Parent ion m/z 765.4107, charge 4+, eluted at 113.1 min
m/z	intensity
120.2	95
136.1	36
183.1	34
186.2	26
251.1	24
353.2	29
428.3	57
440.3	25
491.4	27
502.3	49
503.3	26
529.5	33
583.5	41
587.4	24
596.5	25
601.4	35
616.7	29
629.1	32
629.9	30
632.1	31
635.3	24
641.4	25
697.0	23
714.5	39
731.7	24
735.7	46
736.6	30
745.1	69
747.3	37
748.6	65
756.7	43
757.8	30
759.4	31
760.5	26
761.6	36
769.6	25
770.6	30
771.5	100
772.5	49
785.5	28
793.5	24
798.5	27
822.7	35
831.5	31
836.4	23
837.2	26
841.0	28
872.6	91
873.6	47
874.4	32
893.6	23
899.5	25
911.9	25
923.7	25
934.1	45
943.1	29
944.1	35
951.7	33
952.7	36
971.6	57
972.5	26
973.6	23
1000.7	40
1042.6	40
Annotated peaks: 502.3 = y4; 601.4 = y5 +V; 714.5 = y6 +I; 771.5 = y7 +G; 872.6 = y8 +T; 971.6 = y9 +V; 1042.6 = y10 +A; 785.5 = y15^2; 934.1 = y18^2 +APE; 596.5 = b13^2; 632.1 = b14^2 +A; 745.1 = b16^2 +PE; 793.5 = b17^2 +P; 923.7 = b19^2 +IF; 353.2 = b4-17; 943.1 = b20-18^2; 841.0 = b18-18^2 or y16-18^2; 120.2 = Imm-F; 772.5 = y7 iso1; 873.6 = y8 iso1; 972.5 = y9 iso1
Candidates:
* QAGIALAGGHSIDAPEPIFGLAVTGIVPTER isolated at M+1	65%
* Q[+0.9840]AGIALAGGHSIDAPEPIFGLAVTGIVPTER	20%
Either deamidation, or the instrument picked a heavier isotope.

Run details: Protease used: trypsin. Measured on Orbitrap Fusion (HCD). MS2 resolution: low (0.5 m/z tolerance).